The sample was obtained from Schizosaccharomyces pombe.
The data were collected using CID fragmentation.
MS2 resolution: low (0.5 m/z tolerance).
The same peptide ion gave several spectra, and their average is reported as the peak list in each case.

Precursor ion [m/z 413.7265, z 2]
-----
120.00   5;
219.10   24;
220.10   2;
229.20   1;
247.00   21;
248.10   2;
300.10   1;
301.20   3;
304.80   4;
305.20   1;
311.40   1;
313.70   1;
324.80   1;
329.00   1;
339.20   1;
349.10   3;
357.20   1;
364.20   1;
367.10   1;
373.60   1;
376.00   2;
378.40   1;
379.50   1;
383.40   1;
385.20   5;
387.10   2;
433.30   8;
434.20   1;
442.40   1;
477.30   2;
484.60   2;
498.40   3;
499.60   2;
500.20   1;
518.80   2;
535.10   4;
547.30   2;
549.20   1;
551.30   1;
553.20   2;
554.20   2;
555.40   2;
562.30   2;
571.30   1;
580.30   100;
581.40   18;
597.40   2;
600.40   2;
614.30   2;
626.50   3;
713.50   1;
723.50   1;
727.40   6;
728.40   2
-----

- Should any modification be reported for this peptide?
  Nope.

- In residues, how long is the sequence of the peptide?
  The peptide has 8 residues.

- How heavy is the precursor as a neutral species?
  First m/z − 1.00728, then × 2: 825.438 Da.

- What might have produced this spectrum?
  VFFGAGTK
ID confidence: 99%

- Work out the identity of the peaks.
  - 120.00: Imm-F
- 219.10: a2
- 247.00: b2
- 433.30: y5
- 434.20: y5+i
- 580.30: y6
- 581.40: y6+i
- 727.40: y7
- 728.40: y7+i